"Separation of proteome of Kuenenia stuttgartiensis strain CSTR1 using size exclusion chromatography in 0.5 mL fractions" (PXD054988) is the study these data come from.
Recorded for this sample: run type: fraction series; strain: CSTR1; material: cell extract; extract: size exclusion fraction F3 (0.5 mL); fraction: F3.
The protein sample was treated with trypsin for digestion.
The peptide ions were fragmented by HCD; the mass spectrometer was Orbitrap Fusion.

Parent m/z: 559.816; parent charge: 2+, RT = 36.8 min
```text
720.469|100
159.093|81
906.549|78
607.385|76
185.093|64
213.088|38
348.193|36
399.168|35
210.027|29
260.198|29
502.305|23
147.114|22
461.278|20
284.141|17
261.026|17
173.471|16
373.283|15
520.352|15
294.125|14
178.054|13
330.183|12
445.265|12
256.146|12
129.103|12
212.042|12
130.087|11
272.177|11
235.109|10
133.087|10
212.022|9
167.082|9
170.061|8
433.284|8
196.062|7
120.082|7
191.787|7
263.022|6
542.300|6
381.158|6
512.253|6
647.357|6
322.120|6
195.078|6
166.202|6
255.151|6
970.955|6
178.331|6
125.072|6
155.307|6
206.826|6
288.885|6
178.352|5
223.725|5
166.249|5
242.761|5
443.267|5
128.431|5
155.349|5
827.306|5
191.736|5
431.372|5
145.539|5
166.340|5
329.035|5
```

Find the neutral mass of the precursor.
1117.617 Da. Working: subtract the proton mass 1.00728 from the m/z, then multiply by 2.

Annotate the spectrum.
147.114	y1
260.198	y2
373.283	y3
520.352	y4
607.385	y5
720.469	y6
906.549	y7
502.305	y8²⁺
213.088	b2
399.168	b3
512.253	b4
129.103	y1-H2O
130.087	y1-NH3
445.265	y7-NH3²⁺
195.078	b2-H2O
381.158	b3-H2O
185.093	a2
235.109	int(SF)
256.146	int(PW-CO)
284.141	int(PW)
330.183	int(LSF-H2O)
348.193	int(LSF)
461.278	int(LSFL)
120.082	immonium F
159.093	immonium W

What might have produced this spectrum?
1) DPWLSFLLK - very strong, 99%

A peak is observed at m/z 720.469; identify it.
m/z 720.469 is assigned as y6, that is, the last 6 residues (LSFLLK), charge 1+.

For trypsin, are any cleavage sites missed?
It has none.

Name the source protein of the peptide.
Formate/nitrite transporter family protein (focA, Q1Q1C7, Kuenenia stuttgartiensis), residues 136 to 144.